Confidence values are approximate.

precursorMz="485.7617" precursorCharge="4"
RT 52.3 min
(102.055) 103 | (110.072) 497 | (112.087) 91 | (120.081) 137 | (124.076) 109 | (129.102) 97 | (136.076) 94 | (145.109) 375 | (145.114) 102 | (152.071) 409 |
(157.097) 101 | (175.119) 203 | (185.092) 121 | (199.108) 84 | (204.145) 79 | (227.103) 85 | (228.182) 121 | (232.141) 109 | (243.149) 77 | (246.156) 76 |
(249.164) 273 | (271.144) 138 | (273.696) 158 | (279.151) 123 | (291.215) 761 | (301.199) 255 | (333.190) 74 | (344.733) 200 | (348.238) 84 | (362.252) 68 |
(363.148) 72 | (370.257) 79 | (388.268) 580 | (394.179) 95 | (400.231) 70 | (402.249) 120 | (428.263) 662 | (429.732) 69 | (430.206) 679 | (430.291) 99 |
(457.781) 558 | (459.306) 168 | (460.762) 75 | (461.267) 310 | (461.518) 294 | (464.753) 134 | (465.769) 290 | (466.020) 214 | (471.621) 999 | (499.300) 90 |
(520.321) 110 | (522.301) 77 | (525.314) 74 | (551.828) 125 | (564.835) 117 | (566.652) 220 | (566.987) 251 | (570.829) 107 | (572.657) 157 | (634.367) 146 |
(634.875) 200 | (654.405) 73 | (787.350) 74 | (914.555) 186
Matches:
1. [+144.1021]-SES[+79.9663]PK[+144.1021]EPEQLRK[+144.1021] - 0.95
Precursor neutral mass: 1939.018 Da; Order not fixed by the main ion series: E2-S3, P4-K5, P7-E8, Q9-R11
Annotation: y1 (291.215), y4^2 (344.733), y6 (914.555), y6^2 (457.781), y7^2 (522.301), y9^3 (471.621), b1 (232.141), y2-17 (430.291), b3-98 (430.206), b5-98^2 (400.231), b6-98^2 (464.753), a1 (204.145), a2 (333.190), prec-98^4 (461.267), int(PK[+144.1021]E) (499.300), imm E (102.055), imm R-17 (112.087), whole tag (145.109), prec-98^4 iso1 (461.518)

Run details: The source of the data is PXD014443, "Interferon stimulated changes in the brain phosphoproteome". Organism: Mus musculus. Recorded for this sample: material: primary astrocytes; extract: singly phosphorylated peptides; fraction: 2. Protease: trypsin. Spectra from Q Exactive.